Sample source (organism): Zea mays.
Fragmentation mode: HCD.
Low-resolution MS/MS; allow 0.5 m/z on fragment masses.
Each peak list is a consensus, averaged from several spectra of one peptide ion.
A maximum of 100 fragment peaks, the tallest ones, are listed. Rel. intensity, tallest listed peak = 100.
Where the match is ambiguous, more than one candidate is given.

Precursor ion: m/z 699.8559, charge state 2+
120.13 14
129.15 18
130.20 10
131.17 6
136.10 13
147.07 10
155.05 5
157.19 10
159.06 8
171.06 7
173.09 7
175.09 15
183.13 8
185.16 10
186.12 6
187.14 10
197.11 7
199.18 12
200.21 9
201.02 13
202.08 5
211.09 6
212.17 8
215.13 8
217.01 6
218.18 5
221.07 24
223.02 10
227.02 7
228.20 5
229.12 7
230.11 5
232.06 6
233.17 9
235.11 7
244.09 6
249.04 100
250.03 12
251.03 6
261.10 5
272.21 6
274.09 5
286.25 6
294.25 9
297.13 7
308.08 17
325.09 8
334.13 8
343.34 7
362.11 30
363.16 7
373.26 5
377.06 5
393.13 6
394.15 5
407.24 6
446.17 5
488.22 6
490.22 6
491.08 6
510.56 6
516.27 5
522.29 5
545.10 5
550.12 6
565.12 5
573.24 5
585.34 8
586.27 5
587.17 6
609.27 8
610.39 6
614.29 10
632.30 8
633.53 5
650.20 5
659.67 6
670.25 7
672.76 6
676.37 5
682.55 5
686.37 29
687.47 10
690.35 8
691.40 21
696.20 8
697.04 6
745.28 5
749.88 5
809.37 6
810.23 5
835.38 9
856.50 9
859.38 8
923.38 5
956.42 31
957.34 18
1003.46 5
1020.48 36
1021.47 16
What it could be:
1. QHLPNLSSDLM(ox)K 0.99
Mods: oxidation on M11 | Chemical formula: C59H99N17O20S
Assigned peaks:
y1-H2O: 129.15
y1: 147.07
b2-NH3: 249.04
y2: 294.25
b3-NH3: 362.11
b3-NH3 isotope: 363.16
y3: 407.24
y4: 522.29
b5-NH3: 573.24
y5: 609.27
b6-NH3: 686.37
b6-NH3 isotope: 687.47
y6: 696.20
y7: 809.37
b8-H2O: 859.38
y8: 923.38
y9-NH3: 1003.46
y9: 1020.48
y9 isotope: 1021.47